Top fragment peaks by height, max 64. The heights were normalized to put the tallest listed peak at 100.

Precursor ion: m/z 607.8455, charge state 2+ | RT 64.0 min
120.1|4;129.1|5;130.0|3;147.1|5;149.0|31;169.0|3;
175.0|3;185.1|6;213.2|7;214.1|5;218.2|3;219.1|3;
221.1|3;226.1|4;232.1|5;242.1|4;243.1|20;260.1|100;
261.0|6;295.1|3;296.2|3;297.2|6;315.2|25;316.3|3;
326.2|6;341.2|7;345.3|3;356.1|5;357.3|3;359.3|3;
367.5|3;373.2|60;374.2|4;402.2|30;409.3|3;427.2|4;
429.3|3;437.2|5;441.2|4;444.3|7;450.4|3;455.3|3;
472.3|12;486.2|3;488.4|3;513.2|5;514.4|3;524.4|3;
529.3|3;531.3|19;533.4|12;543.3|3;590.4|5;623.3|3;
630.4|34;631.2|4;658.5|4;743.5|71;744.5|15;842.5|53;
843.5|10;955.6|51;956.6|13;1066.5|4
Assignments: 147.1 is y1+; 218.2 is y2+; 315.2 is y3+; 402.2 is y4+; 531.3 is y5+; 630.4 is y6+; 743.5 is y7+; 842.5 is y8+; 955.6 is y9+; 260.1 is b2+; 373.2 is b3+; 472.3 is b4+; 129.1 is y1-H2O+; 297.2 is y3-H2O+; 513.2 is y5-H2O+; 533.4 is y10-H2O++; 242.1 is b2-H2O+; 243.1 is b2-NH3+; 356.1 is b3-NH3+; 455.3 is b4-NH3+; 232.1 is a2+; 345.3 is a3+; 444.3 is a4+; 374.2 is b3+ iso1; 631.2 is y6+ iso1; 744.5 is y7+ iso1; 843.5 is y8+ iso1; 956.6 is y9+ iso1
Best hit: MQLVIVESPAK (confidence 99%)
PTMs: none; Chemical formula: C54H95N13O16S; Precursor error: +2.0 ppm; Bonds covered: 9 of 10; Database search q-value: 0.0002; Neutral mass: 1213.676 Da; Stretches of unproven order: M1-Q2

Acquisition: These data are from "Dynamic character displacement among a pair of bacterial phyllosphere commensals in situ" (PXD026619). The study's record names Rhizobium sp. Leaf68 and Sphingomonas sp. Leaf257. Cell pellets lysed in urea with sonication, reduced, alkylated, trypsin digested, C18 desalted; analysed by nanoUPLC on Orbitrap Fusion Tribrid, 3% ACN/0.1% FA resolubilization. Proteins were cut into peptides with trypsin. Peptides were fragmented with HCD and the spectra were recorded on Orbitrap Fusion. Expect fragment mass errors of up to 0.5 m/z.